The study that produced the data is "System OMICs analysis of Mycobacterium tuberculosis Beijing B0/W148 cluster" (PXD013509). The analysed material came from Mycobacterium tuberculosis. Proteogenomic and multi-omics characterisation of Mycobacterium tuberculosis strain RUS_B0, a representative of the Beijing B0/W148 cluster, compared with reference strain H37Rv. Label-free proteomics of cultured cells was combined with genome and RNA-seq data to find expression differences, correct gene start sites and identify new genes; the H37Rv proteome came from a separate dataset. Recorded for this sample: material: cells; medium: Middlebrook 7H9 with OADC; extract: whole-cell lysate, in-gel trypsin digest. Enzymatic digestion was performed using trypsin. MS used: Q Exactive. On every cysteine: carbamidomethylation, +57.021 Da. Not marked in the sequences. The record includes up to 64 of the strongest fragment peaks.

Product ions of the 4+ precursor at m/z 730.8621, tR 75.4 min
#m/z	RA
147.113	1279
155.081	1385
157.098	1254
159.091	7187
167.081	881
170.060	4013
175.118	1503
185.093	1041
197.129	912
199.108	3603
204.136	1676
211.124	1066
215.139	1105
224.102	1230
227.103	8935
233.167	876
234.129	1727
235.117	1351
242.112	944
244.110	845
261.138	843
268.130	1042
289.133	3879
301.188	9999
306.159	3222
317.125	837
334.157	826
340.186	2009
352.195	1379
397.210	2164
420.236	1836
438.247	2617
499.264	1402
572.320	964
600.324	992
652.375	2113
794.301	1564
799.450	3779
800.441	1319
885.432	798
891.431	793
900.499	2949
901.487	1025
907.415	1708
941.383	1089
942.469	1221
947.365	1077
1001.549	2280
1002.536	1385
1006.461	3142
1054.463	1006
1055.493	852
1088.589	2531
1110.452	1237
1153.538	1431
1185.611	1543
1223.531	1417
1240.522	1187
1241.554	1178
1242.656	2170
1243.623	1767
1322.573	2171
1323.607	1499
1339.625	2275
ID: WFDTNYHYLVPEIGPSTTFTLHPGK
Estimated probability: 0.99
PTMs: none; Chemical formula: C139H194N32O38; Mass error: -1.3 ppm; Intensity explained: 61%; Measured neutral mass: 2919.419 Da; Order not shown by the fragments: W1-F2, D3-V10, P11-I13, G14-P15, T20-L21
Identified fragments:
y1+ 147.113
internal-GP 155.081
internal-PS-CO 157.098
Imm-W 159.091
internal-PS-H2O 167.081
internal-PS 185.093
internal-VP 197.129
internal-PE-CO 199.108
y2+ 204.136
internal-TL 215.139
internal-PE 227.103
y3+ 301.188
a2+ 306.159
b2+ 334.157
internal-PEI 340.186
internal-PEIG 397.210
y4-H2O+ 420.236
y4+ 438.247
y6+ 652.375
y7+ 799.450
y8+ 900.499
b7-NH3+ 947.365
y9+ 1001.549
y10+ 1088.589
b8-NH3+ 1110.452
b9-NH3+ 1223.531
y12+ 1242.656
b10-NH3+ 1322.573
b10+ 1339.625